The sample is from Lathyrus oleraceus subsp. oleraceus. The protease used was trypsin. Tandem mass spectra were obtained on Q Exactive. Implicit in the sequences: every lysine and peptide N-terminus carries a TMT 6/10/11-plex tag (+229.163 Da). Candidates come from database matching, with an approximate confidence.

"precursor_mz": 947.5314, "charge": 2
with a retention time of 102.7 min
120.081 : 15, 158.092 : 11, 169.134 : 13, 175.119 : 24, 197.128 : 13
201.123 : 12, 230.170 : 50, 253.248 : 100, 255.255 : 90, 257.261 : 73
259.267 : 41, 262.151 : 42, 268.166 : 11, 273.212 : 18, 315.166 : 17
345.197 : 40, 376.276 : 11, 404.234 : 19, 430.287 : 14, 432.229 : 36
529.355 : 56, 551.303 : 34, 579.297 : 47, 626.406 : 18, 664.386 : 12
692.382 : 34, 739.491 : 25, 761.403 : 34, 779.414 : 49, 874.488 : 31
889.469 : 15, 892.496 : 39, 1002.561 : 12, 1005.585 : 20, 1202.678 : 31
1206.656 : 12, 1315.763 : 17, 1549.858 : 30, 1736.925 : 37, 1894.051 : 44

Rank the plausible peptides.
DSFLSLLSNLIAESR (near certain, 99%)

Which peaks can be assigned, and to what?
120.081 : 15 [imm. F], 158.092 : 11 [y1-NH3], 169.134 : 13 [unknown], 175.119 : 24 [y1], 197.128 : 13 [unknown]
201.123 : 12 [int. LS], 230.170 : 50 [intact tag], 253.248 : 100 [unknown], 255.255 : 90 [unknown], 257.261 : 73 [unknown]
259.267 : 41 [unknown], 262.151 : 42 [y2], 268.166 : 11 [unknown], 273.212 : 18 [unknown], 315.166 : 17 [int. LSN]
345.197 : 40 [b1], 376.276 : 11 [unknown], 404.234 : 19 [a2], 430.287 : 14 [unknown], 432.229 : 36 [b2]
529.355 : 56 [unknown], 551.303 : 34 [a3], 579.297 : 47 [b3], 626.406 : 18 [unknown], 664.386 : 12 [a4]
692.382 : 34 [b4], 739.491 : 25 [unknown], 761.403 : 34 [b5-H2O], 779.414 : 49 [b5], 874.488 : 31 [b6-H2O]
889.469 : 15 [y8], 892.496 : 39 [b6], 1002.561 : 12 [y9], 1005.585 : 20 [b7], 1202.678 : 31 [y11]
1206.656 : 12 [b9], 1315.763 : 17 [y12], 1549.858 : 30 [y14], 1736.925 : 37 [unknown], 1894.051 : 44 [parent]

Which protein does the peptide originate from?
Acetylornithine deacetylase (KIW84_025080, A0A9D4YHB1, Pisum sativum), residues 17 to 31.

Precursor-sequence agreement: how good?
Theoretical m/z = 947.5278, thus error = +3.8 ppm.

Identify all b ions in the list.
b1, b2, b3, b4, b5, b6, b7 and b9.

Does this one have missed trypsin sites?
No missed sites.